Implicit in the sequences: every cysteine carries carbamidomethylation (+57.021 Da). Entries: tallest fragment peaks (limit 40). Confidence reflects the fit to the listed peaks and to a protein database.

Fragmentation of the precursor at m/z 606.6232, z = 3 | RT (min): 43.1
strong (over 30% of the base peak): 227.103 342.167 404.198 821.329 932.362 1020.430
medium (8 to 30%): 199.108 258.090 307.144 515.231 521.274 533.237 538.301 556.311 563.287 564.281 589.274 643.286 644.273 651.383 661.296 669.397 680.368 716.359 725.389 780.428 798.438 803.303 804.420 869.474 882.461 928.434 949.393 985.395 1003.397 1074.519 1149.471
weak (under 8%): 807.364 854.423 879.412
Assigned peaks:
307.144 → y2 +CK
404.198 → y3 +P
533.237 → y4 +E
661.296 → y5 +Q
821.329 → y6 +C
949.393 → y7 +Q
1020.430 → y8 +A
1149.471 → y9 +E
556.311 → b5
669.397 → b6 +L
798.438 → b7 +E
869.474 → b8 +A
515.231 → y4-H2O
643.286 → y5-H2O
644.273 → y5-NH3
932.362 → y7-NH3
1003.397 → y8-NH3
538.301 → b5-H2O
651.383 → b6-H2O
780.428 → b7-H2O
199.108 → int(EP-CO)
227.103 → int(EP)
258.090 → int(PC)
Candidate peptides: {"EKVAQLEAQCQEPCK": "very strong, 99%"}
Chemical formula: C74H124N22O27S2; Precursor error: +1.6 ppm; Share of listed intensity explained: 68%; Protein: Fibrinogen gamma chain (FGG, P02679); Protein positions: 152-166; Protein's organism: Homo sapiens; Observed mass: 1816.848 Da

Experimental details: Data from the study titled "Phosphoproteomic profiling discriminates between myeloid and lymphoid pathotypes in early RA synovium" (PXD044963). The analysed material came from Homo sapiens. Sample conditions: material: synovial tissue biopsy; clinical group: rheumatoid arthritis, lymphoid pathotype; treatment: none (treatment-naive); extract: total proteome. For digestion, trypsin was used. Data were collected on Q Exactive.